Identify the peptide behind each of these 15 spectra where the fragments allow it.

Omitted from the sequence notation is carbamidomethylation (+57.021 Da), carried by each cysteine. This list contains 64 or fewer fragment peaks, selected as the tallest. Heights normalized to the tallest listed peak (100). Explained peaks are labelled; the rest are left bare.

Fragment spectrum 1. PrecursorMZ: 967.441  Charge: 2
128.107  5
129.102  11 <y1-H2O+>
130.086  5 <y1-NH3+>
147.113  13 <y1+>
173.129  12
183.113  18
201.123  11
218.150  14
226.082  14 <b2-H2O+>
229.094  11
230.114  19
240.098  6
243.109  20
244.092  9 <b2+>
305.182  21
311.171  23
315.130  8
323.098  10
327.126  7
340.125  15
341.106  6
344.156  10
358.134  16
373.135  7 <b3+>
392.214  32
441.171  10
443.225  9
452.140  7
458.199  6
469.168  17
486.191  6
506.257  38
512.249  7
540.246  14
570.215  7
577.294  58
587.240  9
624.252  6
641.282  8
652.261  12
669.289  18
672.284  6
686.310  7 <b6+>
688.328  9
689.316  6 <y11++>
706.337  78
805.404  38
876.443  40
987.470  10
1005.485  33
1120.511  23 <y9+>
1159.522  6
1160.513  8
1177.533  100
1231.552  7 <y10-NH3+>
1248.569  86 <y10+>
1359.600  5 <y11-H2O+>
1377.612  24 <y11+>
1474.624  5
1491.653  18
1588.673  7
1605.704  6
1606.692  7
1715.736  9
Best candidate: NEEALEQVSQICEEQK - 0.40; something else - 0.60

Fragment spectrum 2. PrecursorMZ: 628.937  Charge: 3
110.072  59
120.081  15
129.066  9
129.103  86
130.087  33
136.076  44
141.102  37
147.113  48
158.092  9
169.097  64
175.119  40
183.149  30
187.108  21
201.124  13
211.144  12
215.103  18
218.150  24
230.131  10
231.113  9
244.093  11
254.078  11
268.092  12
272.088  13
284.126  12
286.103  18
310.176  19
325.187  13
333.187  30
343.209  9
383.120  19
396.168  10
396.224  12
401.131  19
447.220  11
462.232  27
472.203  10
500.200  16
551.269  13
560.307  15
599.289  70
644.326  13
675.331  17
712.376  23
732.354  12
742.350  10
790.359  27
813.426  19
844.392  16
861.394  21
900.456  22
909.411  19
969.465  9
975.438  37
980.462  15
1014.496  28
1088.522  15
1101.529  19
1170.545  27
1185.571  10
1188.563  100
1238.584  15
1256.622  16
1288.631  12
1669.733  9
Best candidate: no reliable match

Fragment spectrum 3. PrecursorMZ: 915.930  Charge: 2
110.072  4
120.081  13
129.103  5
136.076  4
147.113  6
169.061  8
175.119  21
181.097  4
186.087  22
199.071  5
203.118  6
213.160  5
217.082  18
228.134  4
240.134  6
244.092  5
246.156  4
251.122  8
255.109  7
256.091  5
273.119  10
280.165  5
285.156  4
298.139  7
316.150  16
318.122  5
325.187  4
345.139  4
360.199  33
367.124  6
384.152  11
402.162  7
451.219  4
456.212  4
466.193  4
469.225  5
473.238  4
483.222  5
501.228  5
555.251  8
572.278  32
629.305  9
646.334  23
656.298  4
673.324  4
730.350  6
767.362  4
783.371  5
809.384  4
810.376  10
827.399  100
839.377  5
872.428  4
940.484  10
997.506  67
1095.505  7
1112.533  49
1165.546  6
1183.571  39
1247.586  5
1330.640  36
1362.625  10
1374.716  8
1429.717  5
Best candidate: no peptide assigned

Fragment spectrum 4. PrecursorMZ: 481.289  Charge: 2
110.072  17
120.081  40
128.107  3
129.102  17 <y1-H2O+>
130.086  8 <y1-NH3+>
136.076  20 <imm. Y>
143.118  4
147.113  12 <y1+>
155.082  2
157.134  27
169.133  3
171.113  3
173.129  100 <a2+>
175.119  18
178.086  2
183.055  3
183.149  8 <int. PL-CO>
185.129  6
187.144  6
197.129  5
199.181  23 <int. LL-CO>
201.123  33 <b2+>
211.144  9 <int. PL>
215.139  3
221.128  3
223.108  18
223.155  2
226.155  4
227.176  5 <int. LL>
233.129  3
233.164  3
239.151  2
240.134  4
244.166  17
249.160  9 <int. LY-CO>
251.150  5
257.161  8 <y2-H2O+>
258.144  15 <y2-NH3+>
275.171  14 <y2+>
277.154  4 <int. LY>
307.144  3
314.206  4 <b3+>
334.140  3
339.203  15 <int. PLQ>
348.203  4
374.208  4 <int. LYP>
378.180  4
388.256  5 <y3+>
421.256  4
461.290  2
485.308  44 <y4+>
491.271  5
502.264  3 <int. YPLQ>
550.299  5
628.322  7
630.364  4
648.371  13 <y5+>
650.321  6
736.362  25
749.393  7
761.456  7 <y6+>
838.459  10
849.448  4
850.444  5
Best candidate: SLLYPLQK - 0.95

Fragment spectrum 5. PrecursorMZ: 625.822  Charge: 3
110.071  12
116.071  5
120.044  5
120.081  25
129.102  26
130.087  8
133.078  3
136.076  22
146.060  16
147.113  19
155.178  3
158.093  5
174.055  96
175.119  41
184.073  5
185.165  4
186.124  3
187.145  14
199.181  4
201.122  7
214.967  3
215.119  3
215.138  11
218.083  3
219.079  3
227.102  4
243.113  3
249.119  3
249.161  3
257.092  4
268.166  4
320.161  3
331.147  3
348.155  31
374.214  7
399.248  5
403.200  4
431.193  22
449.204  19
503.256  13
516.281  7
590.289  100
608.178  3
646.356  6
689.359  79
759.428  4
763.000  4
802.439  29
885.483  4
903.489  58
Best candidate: unidentified

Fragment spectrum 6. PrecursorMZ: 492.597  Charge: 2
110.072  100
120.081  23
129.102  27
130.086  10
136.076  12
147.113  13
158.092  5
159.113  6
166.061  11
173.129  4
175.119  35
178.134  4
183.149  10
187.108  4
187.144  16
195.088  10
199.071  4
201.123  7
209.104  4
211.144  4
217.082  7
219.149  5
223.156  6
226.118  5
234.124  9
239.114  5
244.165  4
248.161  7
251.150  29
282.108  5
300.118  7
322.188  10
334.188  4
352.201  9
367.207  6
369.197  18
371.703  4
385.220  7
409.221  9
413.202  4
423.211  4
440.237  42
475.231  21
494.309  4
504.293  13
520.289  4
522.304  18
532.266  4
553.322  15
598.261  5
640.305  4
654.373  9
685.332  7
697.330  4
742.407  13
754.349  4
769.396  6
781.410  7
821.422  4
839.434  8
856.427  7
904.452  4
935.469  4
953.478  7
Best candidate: unidentified

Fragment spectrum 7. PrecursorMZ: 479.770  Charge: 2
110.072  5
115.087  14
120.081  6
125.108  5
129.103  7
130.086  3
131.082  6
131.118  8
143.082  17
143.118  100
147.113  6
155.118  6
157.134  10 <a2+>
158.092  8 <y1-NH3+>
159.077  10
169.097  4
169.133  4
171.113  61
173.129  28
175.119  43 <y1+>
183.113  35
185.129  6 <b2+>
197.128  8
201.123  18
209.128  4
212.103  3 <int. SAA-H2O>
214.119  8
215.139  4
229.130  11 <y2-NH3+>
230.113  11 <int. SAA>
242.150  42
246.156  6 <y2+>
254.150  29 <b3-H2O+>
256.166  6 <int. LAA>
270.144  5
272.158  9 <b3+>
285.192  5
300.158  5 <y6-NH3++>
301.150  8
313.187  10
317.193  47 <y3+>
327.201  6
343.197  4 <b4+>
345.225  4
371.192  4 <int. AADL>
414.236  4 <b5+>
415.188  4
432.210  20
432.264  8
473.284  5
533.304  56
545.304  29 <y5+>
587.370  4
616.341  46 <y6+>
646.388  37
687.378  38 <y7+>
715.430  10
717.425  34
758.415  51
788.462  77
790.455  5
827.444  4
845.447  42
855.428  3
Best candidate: ALSAADLAAR - 0.95

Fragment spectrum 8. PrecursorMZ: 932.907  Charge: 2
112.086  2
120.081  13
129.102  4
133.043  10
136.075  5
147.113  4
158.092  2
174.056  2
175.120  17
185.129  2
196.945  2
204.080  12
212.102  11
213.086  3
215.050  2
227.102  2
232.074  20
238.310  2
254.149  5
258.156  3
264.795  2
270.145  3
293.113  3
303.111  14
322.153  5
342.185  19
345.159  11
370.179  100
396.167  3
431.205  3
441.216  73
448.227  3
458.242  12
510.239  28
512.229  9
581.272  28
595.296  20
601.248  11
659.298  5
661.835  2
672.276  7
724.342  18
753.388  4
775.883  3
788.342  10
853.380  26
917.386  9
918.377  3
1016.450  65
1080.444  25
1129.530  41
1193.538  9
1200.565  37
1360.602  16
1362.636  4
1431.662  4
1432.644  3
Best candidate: no reliable match

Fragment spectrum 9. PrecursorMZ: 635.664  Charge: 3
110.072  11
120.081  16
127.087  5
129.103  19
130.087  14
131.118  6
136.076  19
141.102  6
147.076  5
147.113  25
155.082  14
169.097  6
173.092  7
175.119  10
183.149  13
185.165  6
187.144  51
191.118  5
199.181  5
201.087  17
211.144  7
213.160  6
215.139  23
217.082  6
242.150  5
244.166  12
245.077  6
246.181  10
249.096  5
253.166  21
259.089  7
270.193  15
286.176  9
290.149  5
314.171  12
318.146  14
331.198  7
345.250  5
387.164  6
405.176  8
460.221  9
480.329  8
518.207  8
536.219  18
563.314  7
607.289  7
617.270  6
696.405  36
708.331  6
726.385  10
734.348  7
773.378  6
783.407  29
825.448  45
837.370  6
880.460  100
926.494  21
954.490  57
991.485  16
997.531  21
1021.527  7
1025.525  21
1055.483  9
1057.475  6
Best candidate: unassigned

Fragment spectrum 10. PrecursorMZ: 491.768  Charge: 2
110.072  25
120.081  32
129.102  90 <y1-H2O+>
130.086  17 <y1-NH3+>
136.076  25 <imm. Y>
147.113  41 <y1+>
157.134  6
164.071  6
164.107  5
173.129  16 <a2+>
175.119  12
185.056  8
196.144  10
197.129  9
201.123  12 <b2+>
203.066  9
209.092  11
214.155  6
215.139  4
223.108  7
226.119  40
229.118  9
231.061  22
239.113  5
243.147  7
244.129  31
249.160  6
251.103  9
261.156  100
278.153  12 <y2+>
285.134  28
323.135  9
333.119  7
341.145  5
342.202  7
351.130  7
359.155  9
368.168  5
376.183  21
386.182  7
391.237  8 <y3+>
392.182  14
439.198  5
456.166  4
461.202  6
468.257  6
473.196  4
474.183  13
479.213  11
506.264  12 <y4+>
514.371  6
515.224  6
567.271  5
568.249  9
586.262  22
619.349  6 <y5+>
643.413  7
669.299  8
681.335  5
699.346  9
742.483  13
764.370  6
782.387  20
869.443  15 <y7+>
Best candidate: ISYIDLMK - 0.98

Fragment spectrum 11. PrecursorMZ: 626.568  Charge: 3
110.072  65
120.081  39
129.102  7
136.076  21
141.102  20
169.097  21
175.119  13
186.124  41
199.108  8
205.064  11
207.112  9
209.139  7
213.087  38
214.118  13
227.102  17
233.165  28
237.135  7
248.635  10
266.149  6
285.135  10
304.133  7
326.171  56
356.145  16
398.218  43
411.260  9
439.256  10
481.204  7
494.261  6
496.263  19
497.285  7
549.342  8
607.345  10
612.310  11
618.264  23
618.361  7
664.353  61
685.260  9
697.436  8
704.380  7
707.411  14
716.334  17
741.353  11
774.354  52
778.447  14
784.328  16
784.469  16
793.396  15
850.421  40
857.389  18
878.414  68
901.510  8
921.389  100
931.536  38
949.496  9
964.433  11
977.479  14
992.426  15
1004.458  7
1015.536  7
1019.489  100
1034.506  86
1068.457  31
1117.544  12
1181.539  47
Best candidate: no reliable match

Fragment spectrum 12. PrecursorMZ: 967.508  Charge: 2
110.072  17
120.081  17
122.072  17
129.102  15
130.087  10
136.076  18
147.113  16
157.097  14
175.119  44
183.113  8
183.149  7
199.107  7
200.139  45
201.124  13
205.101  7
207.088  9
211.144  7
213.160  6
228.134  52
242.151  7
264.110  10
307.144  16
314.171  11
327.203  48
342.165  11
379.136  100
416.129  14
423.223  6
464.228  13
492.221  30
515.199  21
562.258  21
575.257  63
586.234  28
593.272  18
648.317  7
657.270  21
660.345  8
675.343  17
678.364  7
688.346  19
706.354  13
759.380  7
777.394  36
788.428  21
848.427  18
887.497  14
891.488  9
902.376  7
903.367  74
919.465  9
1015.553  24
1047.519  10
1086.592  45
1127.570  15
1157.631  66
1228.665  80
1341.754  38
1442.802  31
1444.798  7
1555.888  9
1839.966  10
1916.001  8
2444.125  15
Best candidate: unassigned

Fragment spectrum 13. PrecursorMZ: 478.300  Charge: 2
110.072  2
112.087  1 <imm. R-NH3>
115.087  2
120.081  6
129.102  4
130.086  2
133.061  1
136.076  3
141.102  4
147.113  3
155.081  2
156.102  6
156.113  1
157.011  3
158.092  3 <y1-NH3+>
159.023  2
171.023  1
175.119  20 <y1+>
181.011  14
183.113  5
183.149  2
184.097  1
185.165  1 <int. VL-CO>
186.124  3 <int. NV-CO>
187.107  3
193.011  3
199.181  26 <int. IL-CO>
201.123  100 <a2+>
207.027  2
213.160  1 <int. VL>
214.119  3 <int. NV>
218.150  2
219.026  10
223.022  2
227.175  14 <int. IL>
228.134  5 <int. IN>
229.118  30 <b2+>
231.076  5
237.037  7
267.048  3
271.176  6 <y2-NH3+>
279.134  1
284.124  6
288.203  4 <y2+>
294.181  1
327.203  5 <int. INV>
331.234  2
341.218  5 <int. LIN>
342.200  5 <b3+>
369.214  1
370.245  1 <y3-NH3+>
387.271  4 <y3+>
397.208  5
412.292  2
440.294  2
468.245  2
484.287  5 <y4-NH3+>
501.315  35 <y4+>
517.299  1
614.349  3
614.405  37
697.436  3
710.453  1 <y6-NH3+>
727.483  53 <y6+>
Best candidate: DILINVLR - 0.95

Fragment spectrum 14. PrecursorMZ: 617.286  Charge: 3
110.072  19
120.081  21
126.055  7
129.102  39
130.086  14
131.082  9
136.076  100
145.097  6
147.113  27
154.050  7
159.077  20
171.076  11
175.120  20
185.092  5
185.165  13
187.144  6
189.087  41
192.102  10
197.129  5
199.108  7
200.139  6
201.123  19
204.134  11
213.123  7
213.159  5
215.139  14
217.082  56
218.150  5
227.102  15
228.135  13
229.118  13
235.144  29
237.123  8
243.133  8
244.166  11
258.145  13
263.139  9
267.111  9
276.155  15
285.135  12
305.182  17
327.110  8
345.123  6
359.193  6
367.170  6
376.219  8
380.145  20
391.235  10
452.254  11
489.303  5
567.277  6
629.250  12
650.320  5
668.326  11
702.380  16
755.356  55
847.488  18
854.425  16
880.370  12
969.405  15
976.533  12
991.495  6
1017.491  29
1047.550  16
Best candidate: no reliable match

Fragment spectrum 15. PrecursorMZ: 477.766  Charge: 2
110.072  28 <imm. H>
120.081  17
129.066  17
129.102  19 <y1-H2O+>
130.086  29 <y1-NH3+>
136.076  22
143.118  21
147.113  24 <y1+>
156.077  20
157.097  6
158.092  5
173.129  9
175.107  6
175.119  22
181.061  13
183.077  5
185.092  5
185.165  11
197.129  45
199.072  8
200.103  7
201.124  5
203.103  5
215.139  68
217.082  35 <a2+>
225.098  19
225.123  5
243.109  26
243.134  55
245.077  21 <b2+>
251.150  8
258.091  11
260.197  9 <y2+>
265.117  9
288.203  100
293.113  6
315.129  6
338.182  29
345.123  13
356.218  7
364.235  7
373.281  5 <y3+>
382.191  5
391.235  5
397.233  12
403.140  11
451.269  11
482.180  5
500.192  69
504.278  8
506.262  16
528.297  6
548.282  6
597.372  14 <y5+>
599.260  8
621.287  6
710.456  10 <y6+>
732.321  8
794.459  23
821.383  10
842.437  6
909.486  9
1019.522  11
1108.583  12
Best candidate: DELSHILK - 0.80; something else - 0.20

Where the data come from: Species in the dataset: Spodoptera frugiperda and Trichoplusia ni. Proteolytic enzyme: trypsin. The peak lists were processed by MaxQuant, which moves fragments of known charge to their 1+ m/z.